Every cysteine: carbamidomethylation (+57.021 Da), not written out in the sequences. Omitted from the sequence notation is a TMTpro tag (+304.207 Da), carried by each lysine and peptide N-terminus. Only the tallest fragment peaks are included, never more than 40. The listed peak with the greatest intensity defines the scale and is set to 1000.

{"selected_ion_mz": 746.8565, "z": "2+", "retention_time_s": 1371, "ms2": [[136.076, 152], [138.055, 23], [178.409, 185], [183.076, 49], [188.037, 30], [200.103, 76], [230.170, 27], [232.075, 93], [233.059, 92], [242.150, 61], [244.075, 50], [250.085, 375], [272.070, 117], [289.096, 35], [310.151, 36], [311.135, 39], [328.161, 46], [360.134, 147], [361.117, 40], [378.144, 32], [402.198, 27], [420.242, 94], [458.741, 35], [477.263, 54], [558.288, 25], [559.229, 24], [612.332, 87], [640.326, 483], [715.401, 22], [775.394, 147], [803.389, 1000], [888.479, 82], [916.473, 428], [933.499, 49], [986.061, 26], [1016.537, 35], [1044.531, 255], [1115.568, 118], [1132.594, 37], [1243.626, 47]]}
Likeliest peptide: DGYYIQAQCA (prob. 0.99)
PTMs: only the fixed ones
Theoretical neutral mass: 1491.6989 Da
Intensity explained: 81%
Protein: GTP-binding nuclear protein Ran (RAN, P62826)
Position in protein: 77-86
Organism: Homo sapiens
Order not shown by the fragments: C9-A10
Assigned peaks: imm Y (136.076), internal QA (200.103), y2-H2O (232.075), internal IQ (242.150), y2 (250.085), internal QC (289.096), internal QAQ (328.161), y3-H2O (360.134), y3-NH3 (361.117), y3 (378.144), b1 (420.242), b2 (477.263), a3 (612.332), b3 (640.326), a4 (775.394), b4 (803.389), a5 (888.479), b5 (916.473), a6 (1016.537), b6 (1044.531), b7 (1115.568), b8 (1243.626)

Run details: The sample is from Homo sapiens. Sample details: strain: HCT116; material: cell lysate; extract: soluble fraction after 48-58 °C heat gradient; multiplexed treatments: water control, O-acetyl-ADP-ribose, ADP-ribose, nicotinamide, NAD, AMP (1 mM each). Protein digestion was performed with trypsin. Instrument: Orbitrap Fusion Lumos (fragmentation by HCD).